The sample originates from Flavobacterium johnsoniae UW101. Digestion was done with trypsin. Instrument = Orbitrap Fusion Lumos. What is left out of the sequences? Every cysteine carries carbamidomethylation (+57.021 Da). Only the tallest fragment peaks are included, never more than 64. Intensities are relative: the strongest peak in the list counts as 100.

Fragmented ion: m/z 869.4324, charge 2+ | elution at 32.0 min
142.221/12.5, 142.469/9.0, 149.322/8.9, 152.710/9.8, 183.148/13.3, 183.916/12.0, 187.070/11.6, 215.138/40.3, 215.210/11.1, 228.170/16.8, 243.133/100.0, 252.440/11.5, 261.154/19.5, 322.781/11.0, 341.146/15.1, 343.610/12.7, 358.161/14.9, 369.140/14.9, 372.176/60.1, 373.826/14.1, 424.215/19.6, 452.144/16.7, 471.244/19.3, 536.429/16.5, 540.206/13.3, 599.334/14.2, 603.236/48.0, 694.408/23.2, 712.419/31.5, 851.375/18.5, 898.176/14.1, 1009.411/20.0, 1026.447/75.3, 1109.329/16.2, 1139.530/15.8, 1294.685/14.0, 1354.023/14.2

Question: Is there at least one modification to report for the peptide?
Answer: None to report.

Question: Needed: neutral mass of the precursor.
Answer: Take the m/z, subtract 1.00728, multiply what remains by 2, and you get 1736.850 Da.

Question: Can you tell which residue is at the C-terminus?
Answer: The residue is lysine (K).

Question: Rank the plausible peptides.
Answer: LEEVKIPENFDYNK
Match probability: 99%

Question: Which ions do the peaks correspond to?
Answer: a2 at 215.138, int(VK) at 228.170, b2 at 243.133, y2 at 261.154, int(PEN) at 341.146, int(EEV) at 358.161, b3 at 372.176, y3 at 424.215, b4 at 471.244, int(NFDY) at 540.206, b5 at 599.334, int(PENFD) at 603.236, b6-18 at 694.408, b6 at 712.419, y8-17 at 1009.411, y8 at 1026.447, y9 at 1139.530

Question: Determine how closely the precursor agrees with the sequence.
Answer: A theoretical m/z of 869.4383 puts the error at -6.8 ppm.

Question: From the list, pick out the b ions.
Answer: b2, b3, b4, b5 and b6.

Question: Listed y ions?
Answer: y2, y3, y8 and y9.